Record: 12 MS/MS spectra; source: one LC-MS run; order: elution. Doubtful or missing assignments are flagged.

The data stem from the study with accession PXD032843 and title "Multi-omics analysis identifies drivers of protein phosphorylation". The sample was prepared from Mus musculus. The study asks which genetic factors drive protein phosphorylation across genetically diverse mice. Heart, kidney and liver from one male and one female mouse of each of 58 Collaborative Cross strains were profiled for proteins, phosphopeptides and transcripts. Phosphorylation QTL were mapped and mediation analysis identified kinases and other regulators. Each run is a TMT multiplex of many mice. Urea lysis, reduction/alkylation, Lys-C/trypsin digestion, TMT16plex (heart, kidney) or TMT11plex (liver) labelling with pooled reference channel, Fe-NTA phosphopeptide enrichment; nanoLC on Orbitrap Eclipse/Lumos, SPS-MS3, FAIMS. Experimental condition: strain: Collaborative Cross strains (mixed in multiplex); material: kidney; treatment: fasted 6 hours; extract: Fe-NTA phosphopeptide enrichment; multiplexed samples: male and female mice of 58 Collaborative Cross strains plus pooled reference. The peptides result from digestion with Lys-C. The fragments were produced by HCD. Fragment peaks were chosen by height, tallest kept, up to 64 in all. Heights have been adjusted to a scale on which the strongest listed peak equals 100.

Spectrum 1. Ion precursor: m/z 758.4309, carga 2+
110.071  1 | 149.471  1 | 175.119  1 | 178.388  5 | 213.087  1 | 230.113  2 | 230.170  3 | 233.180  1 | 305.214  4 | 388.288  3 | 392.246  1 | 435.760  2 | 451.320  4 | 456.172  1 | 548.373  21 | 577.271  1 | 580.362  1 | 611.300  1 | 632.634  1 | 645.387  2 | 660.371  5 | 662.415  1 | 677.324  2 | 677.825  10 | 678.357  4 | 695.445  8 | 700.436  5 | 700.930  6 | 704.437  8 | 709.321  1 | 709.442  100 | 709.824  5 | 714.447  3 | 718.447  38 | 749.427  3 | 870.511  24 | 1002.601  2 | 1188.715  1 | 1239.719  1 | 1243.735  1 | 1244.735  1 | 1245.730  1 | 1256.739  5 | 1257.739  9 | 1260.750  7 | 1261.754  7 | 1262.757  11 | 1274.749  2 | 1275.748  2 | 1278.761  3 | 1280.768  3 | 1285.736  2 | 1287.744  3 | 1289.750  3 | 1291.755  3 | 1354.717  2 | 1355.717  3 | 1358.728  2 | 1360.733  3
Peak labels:
y1: 451.320
y2: 548.373
b1: 392.246
b4: 704.437
y4-H3PO4: 714.447
b6-H3PO4: 870.511
b6-H3PO4²⁺: 435.760
p-H3PO4²⁺: 709.442
p-H2O²⁺: 749.427
tag ion: 305.214
Best hit: [+304.2071]-SVGRPS[+79.9663]PK[+304.2071]
How sure: 90%
Close rivals: [+304.2071]-S[+79.9663]VGRPSPK[+304.2071] (prob. 5%)
Error: +0.3 ppm | Explained intensity: 47% | Bond coverage: 4 of 7 | Protein match: USP6 N-terminal-like protein (Usp6nl, Q80XC3) | Specificity: one end was not made by the enzyme

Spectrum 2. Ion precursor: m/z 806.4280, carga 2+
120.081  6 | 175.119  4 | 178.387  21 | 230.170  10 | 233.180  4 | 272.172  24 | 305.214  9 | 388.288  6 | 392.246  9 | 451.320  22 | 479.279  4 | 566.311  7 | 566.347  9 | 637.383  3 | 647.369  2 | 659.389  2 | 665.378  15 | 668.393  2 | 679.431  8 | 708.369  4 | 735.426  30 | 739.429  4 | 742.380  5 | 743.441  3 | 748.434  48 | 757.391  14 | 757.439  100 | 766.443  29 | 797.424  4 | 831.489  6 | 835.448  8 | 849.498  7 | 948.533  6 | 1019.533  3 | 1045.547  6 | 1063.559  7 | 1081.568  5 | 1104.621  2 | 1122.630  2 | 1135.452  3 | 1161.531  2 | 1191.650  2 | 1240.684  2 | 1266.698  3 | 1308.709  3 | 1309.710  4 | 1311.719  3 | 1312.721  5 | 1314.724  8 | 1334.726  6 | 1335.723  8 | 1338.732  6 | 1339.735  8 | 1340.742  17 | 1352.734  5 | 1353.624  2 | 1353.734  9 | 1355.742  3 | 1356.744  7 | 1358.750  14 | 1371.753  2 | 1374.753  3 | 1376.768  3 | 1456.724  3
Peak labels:
y1: 451.320
y2: 566.347
y3: 679.431
b1: 392.246
b2: 479.279
b3: 566.311
b4: 665.378
b8: 1161.531
y5-H3PO4: 849.498
y8-H3PO4: 1122.630
b4-H2O: 647.369
b6-H3PO4: 835.448
b7-H3PO4: 948.533
b8-H3PO4: 1063.559
a4: 637.383
p-H3PO4²⁺: 757.439
p-H2O²⁺: 797.424
tag ion: 305.214
Best hit: [+304.2071]-SSSVT[+79.9663]SIDK[+304.2071]
How sure: 50%
Close rivals: [+304.2071]-SSSVTS[+79.9663]IDK[+304.2071] (prob. 45%)
Protein match: Syntaxin-binding protein 5 (Stxbp5, Q8K400)

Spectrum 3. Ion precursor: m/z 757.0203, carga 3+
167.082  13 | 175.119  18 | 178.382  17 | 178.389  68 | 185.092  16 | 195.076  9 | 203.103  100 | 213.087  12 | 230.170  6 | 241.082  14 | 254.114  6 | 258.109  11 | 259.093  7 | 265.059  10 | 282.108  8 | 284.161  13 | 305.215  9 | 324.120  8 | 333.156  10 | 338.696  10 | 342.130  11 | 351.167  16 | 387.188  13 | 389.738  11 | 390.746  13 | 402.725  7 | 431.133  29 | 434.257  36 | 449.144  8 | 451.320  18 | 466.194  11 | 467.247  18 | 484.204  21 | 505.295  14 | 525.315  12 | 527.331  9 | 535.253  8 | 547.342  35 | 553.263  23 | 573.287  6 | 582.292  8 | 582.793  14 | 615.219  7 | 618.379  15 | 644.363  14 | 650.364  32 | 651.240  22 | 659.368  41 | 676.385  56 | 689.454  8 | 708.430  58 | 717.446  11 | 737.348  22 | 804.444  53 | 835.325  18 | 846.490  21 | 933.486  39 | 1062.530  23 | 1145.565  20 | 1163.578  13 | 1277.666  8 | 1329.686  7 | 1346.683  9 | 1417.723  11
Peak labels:
y2: 203.103
y4: 387.188
y6: 651.240
y8: 835.325
b1: 434.257
b2: 547.342
b3: 676.385
b4: 804.444
b5: 933.486
b6: 1062.530
b7: 1163.578
y2-H2O: 185.092
y6-H3PO4: 553.263
y8-H3PO4: 737.348
b7-H2O: 1145.565
int. EE-H2O: 241.082
int. EQ: 258.109
int. EE: 259.093
int. PS[+79.9663]: 265.059
int. PSPS[+79.9663]: 449.144
tag ion: 305.215
Best hit: [+304.2071]-EIEQEETLSAPSPS[+79.9663]PSPS
How sure: 85%
Close rivals: [+304.2071]-EIEQEETLSAPS[+79.9663]PSPSPS (prob. 5%)
Error: +0.9 ppm | Explained intensity: 45% | Bond coverage: 11 of 17 | Protein match: Growth arrest-specific protein 2 (Gas2, P11862) | Specificity: one end was not made by the enzyme

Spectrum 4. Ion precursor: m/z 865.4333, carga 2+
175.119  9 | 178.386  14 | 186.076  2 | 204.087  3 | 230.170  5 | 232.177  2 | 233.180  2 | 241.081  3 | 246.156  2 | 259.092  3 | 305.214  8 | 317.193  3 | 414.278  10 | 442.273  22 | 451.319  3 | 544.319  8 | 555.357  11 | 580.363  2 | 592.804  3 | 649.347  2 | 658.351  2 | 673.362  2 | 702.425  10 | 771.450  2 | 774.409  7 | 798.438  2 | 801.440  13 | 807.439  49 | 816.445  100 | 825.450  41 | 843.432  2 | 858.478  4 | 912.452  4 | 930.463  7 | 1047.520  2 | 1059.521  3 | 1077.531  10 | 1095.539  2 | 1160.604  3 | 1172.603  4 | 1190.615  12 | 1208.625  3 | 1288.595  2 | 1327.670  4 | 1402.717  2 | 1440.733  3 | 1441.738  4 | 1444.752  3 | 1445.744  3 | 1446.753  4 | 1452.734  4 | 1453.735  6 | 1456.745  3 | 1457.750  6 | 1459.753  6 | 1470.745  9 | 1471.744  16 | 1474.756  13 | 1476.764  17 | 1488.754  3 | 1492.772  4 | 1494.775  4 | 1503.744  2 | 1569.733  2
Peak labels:
y1: 175.119
y2: 246.156
y3: 317.193
y5: 544.319
y6: 673.362
y7: 774.409
y11: 1288.595
b1: 442.273
b2: 555.357
b3: 702.425
y8-H3PO4: 843.432
y9-H3PO4: 930.463
y10-H3PO4: 1077.531
y11-H3PO4: 1190.615
b4-H2O: 771.450
b5-H3PO4: 858.478
b9-H3PO4²⁺: 658.351
a1: 414.278
p-H3PO4²⁺: 816.445
tag ion: 305.214
Best hit: [+304.2071]-HLFSS[+79.9663]TENLAAR
How sure: 75%
Close rivals: [+304.2071]-HLFS[+79.9663]STENLAAR (prob. 20%)
Protein match: Rab11 family-interacting protein 1 (Rab11fip1, Q9D620)

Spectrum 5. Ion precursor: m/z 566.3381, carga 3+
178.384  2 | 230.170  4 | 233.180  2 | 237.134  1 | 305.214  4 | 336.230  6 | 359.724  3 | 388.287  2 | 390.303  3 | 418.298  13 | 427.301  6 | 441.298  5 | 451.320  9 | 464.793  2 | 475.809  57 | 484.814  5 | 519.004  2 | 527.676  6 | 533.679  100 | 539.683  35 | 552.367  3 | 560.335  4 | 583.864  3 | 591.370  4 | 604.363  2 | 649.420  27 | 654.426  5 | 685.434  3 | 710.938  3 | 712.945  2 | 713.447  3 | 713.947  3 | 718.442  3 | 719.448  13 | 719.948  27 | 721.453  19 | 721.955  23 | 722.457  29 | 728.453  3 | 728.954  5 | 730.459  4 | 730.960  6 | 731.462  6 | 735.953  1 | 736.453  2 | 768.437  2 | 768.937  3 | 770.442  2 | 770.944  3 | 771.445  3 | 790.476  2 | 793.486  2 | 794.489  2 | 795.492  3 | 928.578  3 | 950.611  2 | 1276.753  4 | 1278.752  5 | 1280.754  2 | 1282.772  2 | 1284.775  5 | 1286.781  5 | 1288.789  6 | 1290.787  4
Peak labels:
y1: 451.320
y2: 552.367
y3: 649.420
b1: 418.298
b3²⁺: 336.230
b5²⁺: 441.298
y4-H3PO4: 718.442
y4-H3PO4²⁺: 359.724
y6-H3PO4: 928.578
y6-H3PO4²⁺: 464.793
y8-H3PO4²⁺: 591.370
b3-NH3: 654.426
b6-H3PO4: 950.611
b6-H3PO4²⁺: 475.809
a1: 390.303
p-H3PO4³⁺: 533.679
p-H2O³⁺: 560.335
tag ion: 305.214
Best hit: [+304.2071]-LPRPLS[+79.9663]PTK[+304.2071]
How sure: 99%
Error: -0.5 ppm | Explained intensity: 47% | Bond coverage: 6 of 8 | Specificity: one end was not made by the enzyme

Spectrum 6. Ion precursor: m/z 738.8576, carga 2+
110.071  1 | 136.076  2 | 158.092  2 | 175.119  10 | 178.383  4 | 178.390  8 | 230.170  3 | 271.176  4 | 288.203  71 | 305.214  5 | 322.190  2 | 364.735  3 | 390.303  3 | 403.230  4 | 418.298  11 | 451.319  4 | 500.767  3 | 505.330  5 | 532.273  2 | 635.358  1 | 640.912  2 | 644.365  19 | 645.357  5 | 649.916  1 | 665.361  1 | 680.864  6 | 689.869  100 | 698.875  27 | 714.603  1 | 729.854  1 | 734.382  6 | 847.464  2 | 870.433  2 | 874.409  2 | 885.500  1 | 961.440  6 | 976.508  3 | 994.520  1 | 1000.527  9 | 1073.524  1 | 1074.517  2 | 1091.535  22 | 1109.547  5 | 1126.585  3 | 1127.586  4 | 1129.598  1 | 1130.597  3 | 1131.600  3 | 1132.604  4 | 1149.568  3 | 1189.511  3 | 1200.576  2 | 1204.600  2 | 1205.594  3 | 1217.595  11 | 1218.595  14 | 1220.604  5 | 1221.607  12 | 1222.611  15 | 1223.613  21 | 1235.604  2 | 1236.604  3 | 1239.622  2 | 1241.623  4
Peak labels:
y1: 175.119
y2: 288.203
y3: 403.230
y4: 532.273
y5: 645.357
b1: 418.298
b2: 505.330
b3: 665.361
b7: 1189.511
y1-NH3: 158.092
y2-NH3: 271.176
y7-H3PO4: 874.409
y8-H3PO4: 961.440
b4-H3PO4: 734.382
b5-H3PO4: 847.464
b6-H3PO4: 976.508
b7-H3PO4: 1091.535
a1: 390.303
p-H3PO4²⁺: 689.869
p-H2O²⁺: 729.854
tag ion: 305.214
Best hit: [+304.2071]-LSC[+57.0215]S[+79.9663]LEDLR
How sure: 99%
Error: -0.6 ppm | Explained intensity: 54% | Bond coverage: 8 of 8 | Protein match: Liprin-beta-2 (Ppfibp2, O35711) | Specificity: one end was not made by the enzyme

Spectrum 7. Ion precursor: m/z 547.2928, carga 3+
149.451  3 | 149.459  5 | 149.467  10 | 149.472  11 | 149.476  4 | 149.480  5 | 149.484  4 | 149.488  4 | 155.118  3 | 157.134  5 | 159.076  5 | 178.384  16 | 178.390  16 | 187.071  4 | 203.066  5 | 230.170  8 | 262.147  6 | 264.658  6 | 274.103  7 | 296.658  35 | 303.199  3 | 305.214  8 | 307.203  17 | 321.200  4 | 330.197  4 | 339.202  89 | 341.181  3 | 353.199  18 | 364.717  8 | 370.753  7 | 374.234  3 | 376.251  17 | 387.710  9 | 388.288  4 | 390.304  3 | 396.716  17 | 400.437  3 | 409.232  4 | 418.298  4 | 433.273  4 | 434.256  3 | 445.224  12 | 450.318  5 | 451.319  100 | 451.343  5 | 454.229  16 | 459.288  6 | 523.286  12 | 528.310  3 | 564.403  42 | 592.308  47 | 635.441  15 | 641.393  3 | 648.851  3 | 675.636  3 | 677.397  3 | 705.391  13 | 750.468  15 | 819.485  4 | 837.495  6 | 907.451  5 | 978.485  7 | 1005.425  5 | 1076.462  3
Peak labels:
y1: 451.319
y2: 564.403
y3: 635.441
y4: 750.468
y5: 837.495
b1: 376.251
b2: 523.286
b6: 1005.425
b7: 1076.462
y5-H2O: 819.485
b2-CH4SO: 459.288
b3-H3PO4: 592.308
b4-H3PO4: 705.391
b6-H3PO4: 907.451
b7-H3PO4: 978.485
int. SDA: 274.103
tag ion: 305.214
Best hit: [+304.2071]-AM[+15.9949]S[+79.9663]LSDALK[+304.2071]
How sure: 99%
Error: +1.0 ppm | Explained intensity: 43% | Bond coverage: 7 of 8 | Protein match: Perilipin-1 (Plin1, Q8CGN5) | Specificity: one end was not made by the enzyme

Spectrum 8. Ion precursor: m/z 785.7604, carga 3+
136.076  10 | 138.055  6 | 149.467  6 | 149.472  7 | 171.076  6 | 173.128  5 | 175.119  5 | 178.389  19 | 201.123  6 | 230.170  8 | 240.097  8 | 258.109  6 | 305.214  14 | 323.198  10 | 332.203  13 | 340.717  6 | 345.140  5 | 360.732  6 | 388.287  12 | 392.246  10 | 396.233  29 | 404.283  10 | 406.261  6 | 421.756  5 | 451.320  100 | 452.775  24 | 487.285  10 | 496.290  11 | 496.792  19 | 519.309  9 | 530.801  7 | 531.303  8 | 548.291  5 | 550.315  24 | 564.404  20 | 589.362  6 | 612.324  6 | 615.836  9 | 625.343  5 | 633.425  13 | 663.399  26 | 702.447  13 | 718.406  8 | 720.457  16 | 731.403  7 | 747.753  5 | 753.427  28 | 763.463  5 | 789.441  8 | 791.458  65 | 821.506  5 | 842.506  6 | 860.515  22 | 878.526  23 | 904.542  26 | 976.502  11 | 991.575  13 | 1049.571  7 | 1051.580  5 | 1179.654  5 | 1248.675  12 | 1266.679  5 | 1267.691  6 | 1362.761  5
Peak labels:
y1: 451.320
y2: 564.404
y3: 731.403
y6: 976.502
b1: 406.261
b3: 550.315
b4: 663.399
b5: 791.458
b6: 904.542
b7: 991.575
b9: 1179.654
b10: 1266.679
y3-H3PO4: 633.425
y4-H3PO4: 720.457
y4-H3PO4²⁺: 360.732
y5-H3PO4: 821.506
y6-H3PO4: 878.526
b10-H2O: 1248.675
a5: 763.463
int. SL-CO: 173.128
int. SL: 201.123
tag ion: 305.214
b10 isotope: 1267.691
Best hit: [+304.2071]-TGSLQLSSTSIGTSS[+79.9663]LK[+304.2071]
How sure: 98%
Error: +0.1 ppm | Explained intensity: 51% | Bond coverage: 12 of 16 | Protein match: Cordon-bleu protein-like 1 (Cobll1, Q3UMF0) | Specificity: one end was not made by the enzyme

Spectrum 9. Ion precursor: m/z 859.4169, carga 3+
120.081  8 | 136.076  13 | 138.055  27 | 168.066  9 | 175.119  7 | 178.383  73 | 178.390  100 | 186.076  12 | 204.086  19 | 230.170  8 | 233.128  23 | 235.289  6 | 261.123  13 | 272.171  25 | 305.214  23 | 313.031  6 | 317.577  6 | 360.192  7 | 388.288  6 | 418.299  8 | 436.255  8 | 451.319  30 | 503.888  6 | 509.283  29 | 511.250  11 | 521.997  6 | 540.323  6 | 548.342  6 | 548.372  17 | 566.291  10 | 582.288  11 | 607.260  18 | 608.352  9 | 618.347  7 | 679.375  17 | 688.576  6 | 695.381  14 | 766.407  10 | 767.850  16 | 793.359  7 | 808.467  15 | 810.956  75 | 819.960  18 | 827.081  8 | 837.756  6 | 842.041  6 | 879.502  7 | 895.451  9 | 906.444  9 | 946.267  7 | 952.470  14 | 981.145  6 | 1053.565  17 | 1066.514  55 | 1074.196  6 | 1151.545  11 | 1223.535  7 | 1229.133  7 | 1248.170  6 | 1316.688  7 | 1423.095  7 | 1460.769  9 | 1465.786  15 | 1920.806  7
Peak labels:
y1: 175.119
y2: 272.171
y5: 607.260
y7: 793.359
y8: 906.444
y11: 1151.545
b2: 566.291
b3: 679.375
b4: 766.407
b5: 895.451
b6: 952.470
b7: 1066.514
y5-H3PO4: 509.283
y6-H3PO4: 608.352
y7-H3PO4: 695.381
y8-H3PO4: 808.467
y9-H3PO4: 879.502
y11-H3PO4: 1053.565
int. PYV: 360.192
imm Y: 136.076
tag ion: 305.214
Best hit: [+304.2071]-TC[+57.0215]LSEGNPYVSSALSVPAS[+79.9663]PR
How sure: 99%
Error: -1.0 ppm | Explained intensity: 33% | Bond coverage: 12 of 20 | Protein match: Pleckstrin homology-like domain family B member 2 (Phldb2, Q8K1N2) | Specificity: one end was not made by the enzyme

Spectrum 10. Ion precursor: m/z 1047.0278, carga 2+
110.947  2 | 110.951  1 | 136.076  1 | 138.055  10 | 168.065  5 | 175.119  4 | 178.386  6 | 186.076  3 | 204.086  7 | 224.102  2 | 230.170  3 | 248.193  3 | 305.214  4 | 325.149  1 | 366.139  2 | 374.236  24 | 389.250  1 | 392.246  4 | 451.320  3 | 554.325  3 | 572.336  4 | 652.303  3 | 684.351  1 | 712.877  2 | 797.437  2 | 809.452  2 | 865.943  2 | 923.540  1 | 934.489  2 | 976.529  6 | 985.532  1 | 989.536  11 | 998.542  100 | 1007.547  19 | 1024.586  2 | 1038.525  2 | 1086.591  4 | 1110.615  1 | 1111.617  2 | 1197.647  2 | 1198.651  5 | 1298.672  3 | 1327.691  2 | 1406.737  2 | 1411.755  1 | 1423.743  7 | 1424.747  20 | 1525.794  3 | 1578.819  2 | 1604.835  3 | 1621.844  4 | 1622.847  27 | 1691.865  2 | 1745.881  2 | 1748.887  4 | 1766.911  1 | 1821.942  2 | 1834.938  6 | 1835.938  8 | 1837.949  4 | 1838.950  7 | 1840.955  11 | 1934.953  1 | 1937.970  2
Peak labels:
y1: 175.119
y3: 389.250
y7: 809.452
y10: 1110.615
y11: 1197.647
y13: 1423.743
y15: 1621.844
b3-H3PO4: 572.336
b3-H2O: 652.303
imm Y: 136.076
tag ion: 305.214
Best hit: [+304.2071]-S[+79.9663]PTPESSTIASYVTLR
How sure: 85%
Error: -0.2 ppm | Explained intensity: 9% | Bond coverage: 7 of 15 | Protein match: Pleckstrin homology domain containing, family A member 5 (Plekha5, E9Q6H8) | Specificity: one end was not made by the enzyme

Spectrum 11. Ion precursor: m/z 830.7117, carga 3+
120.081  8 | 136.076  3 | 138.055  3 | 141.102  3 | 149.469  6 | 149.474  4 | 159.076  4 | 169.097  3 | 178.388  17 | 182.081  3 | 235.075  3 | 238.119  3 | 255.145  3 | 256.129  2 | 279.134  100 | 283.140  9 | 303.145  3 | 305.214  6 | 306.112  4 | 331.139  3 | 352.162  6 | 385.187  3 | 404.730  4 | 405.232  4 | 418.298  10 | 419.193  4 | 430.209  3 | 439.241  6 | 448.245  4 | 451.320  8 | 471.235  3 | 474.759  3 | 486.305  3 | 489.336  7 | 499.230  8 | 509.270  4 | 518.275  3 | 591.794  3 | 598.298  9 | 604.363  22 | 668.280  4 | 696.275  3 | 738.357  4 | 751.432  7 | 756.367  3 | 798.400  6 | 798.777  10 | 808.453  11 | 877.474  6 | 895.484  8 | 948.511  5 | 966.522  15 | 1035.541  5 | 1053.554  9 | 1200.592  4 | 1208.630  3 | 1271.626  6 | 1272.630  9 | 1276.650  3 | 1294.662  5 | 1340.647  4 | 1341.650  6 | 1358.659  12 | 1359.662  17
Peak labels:
y1: 182.081
y2: 279.134
b1: 418.298
b2: 489.336
b3: 604.363
b4: 751.432
b5: 808.453
b6: 895.484
b7: 966.522
b8: 1053.554
b9: 1200.592
b10: 1271.626
b11: 1358.659
y4-H3PO4: 419.193
b6-H2O: 877.474
b7-H2O: 948.511
b8-H2O: 1035.541
b11-CH4SO: 1294.662
b11-H2O: 1340.647
int. PA-CO: 141.102
int. SA: 159.076
int. PA: 169.097
int. SM[+15.9949]: 235.075
int. ASP-H2O: 238.119
int. ASP: 256.129
int. PAN: 283.140
int. ASM[+15.9949]: 306.112
imm F: 120.081
imm Y: 136.076
tag ion: 305.214
b10 isotope: 1272.630
b11-H2O isotope: 1341.650
b11 isotope: 1359.662
Best hit: [+304.2071]-LADFGSASM[+15.9949]ASPANSFVGT[+79.9663]PY
How sure: 60%
Close rivals: [+304.2071]-LADFGSASM[+15.9949]ASPANS[+79.9663]FVGTPY (prob. 25%); [+304.2071]-LADFGSASM[+15.9949]AS[+79.9663]PANSFVGTPY (prob. 10%)

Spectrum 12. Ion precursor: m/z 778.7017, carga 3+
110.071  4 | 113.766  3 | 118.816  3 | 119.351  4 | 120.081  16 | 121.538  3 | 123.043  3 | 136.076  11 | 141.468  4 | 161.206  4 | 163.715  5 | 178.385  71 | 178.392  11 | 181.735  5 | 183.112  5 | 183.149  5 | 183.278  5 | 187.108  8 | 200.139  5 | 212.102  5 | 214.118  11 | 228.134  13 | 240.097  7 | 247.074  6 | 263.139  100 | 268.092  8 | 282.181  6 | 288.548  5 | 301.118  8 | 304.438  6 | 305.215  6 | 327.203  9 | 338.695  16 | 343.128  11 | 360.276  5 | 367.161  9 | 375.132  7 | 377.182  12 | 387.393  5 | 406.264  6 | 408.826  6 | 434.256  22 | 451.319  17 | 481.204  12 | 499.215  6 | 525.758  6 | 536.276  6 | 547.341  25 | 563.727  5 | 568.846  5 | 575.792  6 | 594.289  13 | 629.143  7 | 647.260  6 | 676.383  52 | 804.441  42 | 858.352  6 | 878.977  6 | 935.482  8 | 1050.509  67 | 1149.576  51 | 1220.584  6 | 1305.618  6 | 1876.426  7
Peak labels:
y2: 263.139
y3: 377.182
b1: 434.256
b2: 547.341
b3: 676.383
b4: 804.441
b5: 935.482
b6: 1050.509
b7: 1149.576
a1: 406.264
int. VS: 187.108
int. NI-CO: 200.139
int. NP: 212.102
int. VN: 214.118
int. NI: 228.134
int. MD: 247.074
int. VNI: 327.203
int. QMD: 375.132
imm F: 120.081
tag ion: 305.215
Best hit: [+304.2071]-ELEQMDVSS[+79.9663]EVNIVNPF
How sure: 65%
Close rivals: [+304.2071]-ELEQMDVS[+79.9663]SEVNIVNPF (prob. 30%)
Protein match: Excitatory amino acid transporter 3 (Slc1a1, P51906)